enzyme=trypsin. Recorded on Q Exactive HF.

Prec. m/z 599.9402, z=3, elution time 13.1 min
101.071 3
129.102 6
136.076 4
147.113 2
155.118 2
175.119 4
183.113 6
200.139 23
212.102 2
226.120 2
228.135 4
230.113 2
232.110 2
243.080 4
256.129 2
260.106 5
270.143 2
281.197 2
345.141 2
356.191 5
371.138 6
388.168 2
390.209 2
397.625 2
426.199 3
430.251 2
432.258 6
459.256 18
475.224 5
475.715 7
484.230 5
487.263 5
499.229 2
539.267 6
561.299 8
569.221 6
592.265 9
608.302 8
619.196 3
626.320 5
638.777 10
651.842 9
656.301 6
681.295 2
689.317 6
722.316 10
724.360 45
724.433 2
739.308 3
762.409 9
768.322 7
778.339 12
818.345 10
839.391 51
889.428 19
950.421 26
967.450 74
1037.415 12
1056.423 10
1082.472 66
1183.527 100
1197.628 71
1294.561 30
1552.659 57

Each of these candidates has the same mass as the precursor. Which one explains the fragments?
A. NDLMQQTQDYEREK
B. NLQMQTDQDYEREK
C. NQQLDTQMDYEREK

NLQMQTDQDYEREK, labeled B. Matched b and y ions per candidate: 7 for A, 13 for B and 5 for C.

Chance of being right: 0.99
Matched peaks: 1183.527 is y9, 967.450 is y7, 1082.472 is y8, 1552.659 is y12-H2O, 839.391 is y6, 724.360 is y5, 1294.561 is y10-NH3, 950.421 is y7-NH3, 200.139 is a2, 592.265 is y9++, 561.299 is y4, 475.715 is y7-NH3++, 656.301 is y10++, 129.102 is y1-H2O, 432.258 is y3, 260.106 is internal-QM, 484.230 is y7++, 475.224 is y7-H2O++, 356.191 is b3, 228.135 is b2, 136.076 is imm. Y, 101.071 is imm. Q, 232.110 is internal-QM-CO, 388.168 is internal-QMQ, 147.113 is y1, 345.141 is internal-QTD, 212.102 is internal-QT-H2O, 230.113 is internal-QT